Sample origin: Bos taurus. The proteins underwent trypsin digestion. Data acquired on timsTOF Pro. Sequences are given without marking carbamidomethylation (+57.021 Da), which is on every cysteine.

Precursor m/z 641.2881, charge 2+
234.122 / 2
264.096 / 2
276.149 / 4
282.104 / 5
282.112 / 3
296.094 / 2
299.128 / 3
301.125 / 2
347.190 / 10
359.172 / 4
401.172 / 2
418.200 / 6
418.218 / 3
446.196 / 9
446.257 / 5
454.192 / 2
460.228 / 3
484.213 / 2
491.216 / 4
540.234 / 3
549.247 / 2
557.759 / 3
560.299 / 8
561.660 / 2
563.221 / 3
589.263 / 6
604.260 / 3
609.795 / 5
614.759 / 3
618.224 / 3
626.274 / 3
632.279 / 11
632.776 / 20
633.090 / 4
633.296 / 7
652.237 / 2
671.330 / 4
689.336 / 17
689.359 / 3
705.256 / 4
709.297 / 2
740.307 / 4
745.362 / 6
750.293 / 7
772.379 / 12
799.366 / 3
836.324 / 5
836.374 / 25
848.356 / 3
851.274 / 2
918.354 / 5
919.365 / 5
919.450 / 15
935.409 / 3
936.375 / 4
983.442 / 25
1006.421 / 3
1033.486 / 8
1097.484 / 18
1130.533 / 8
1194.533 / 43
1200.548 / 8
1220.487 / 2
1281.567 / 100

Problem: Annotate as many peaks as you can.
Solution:
347.190: y3 +AEK
446.257: y4 +V
560.299: y5 +N
689.336: y6 +E
836.374: y7 +M[Oxidation]
983.442: y8 +F
1097.484: y9 +N
549.247: y9++
1194.533: y10 +P
446.196: b4
836.324: b7 +M[Oxidation]EN
1006.421: b9 +VA
671.330: y6-H2O
772.379: y7-CH4SO
1033.486: y9-CH4SO
1130.533: y10-CH4SO
589.263: y10-NH3++
282.104: b3-NH3
918.354: b8-NH3
632.279: p-H2O++
632.776: p-NH3++
1281.567: p
919.365: b8-NH3 iso1

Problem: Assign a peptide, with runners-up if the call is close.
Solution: SPNFM[Oxidation]ENVAEK
Probability correct: 99%

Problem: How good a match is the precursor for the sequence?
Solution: -7.1 ppm, based on a calculated m/z of 641.2926.

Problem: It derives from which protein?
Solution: Clusterin (CLU, P17697), residues 417 to 427.